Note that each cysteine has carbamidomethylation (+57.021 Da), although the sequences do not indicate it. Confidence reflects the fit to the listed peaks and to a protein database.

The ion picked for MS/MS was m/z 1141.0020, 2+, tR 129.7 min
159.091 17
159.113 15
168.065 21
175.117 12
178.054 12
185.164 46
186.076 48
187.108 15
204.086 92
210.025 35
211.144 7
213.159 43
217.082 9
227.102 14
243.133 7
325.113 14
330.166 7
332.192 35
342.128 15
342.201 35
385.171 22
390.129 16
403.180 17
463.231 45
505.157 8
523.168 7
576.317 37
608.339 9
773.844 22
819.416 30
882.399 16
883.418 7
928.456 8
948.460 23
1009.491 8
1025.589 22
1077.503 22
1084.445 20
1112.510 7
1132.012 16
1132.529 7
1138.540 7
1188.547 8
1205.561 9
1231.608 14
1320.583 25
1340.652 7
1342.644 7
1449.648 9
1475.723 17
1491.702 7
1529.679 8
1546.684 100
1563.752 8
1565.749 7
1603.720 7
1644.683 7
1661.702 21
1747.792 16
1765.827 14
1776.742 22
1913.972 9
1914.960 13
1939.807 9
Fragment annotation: W immonium = 159.09, a2 = 185.16, b2 = 213.16, internal PE = 227.10, internal IE = 243.13, y3 = 332.19, internal DPE = 342.13, b3 = 342.20, y4 = 463.23, internal EYDD = 523.17, y5 = 576.32, y13^2+ = 773.84, y7 = 819.42, y8 = 948.46, y9 = 1077.50, y10 = 1205.56, y11 = 1320.58, y13 = 1546.68, y14-NH3 = 1644.68, y14 = 1661.70, y15 = 1776.74, y16 = 1939.81
Likeliest peptide: VIEYDDPEDQEEGWLMGQK (prob. 0.99)
Calculated monoisotopic mass: 2279.9892 Da; Precursor mass error: +0.1 ppm; Intensity explained: 49%; Bonds covered: 13 of 18; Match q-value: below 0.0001; Neutral mass: 2279.989 Da; Order taken from the database: V1-I2, P7-E8, G13-W14, G17-K19

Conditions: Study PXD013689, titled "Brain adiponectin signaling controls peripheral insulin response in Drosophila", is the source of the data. The analysed material came from Drosophila melanogaster. Co-immunoprecipitation mass spectrometry was used to find endogenous interactors of the Drosophila adiponectin receptor (AdipoR). Myc-tagged AdipoR was pulled down with anti-Myc beads from larvae that express it ubiquitously. Wild-type larvae and larvae expressing an unrelated Myc-tagged seven-pass membrane protein (Smo-myc) served as negative controls, and co-expression with human adiponectin served as a positive control, each in triplicate. The sample: material: whole larvae lysate; extract: anti-Myc immunoprecipitation. The sample was digested using trypsin. Acquisition was done on Q Exactive.